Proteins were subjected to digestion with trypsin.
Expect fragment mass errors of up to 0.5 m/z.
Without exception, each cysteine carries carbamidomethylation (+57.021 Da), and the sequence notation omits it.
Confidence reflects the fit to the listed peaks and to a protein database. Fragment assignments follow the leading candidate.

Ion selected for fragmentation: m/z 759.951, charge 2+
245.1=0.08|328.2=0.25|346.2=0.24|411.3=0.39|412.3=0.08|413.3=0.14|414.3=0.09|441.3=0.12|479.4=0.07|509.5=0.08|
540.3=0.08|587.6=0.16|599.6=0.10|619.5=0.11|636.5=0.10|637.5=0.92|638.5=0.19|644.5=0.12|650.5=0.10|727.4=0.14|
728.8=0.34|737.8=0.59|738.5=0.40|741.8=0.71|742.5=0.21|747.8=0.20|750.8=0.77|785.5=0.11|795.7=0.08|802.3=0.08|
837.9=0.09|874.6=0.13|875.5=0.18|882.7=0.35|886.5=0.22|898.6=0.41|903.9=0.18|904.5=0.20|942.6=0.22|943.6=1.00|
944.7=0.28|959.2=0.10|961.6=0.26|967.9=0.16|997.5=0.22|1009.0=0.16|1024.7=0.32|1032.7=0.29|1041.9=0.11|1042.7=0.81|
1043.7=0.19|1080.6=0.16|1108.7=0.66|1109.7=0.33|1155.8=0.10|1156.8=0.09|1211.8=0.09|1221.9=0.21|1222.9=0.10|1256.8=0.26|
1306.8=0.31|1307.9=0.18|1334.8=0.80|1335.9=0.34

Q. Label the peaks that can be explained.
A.
245.1 b2
328.2 b3-H2O
346.2 b3
411.3 y3
412.3 y3 isotope
441.3 b4-H2O
540.3 y4 or b5-H2O
587.6 y10++
619.5 y5-H2O
637.5 y5
638.5 y5 isotope
750.8 parent-H2O++
882.7 b8
886.5 y7-H2O
904.5 y7
961.6 y8 or b9-H2O
1108.7 b10
1109.7 b10 isotope
1155.8 y10-H2O
1156.8 y10-H2O isotope
1221.9 b11
1222.9 b11 isotope
1256.8 y11-H2O
1334.8 b12
1335.9 b12 isotope

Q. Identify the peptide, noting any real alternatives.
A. LMTIVGTR(+10)PEIIR(+10) 0.99

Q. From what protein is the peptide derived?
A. Capsular polysaccharide synthesis enzyme CapG (capG, A0A0H3K5M7), residues 6 to 18.

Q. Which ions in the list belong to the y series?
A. y3, y5, y7 and y10.

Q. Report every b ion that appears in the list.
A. b2, b3, b8, b10, b11 and b12.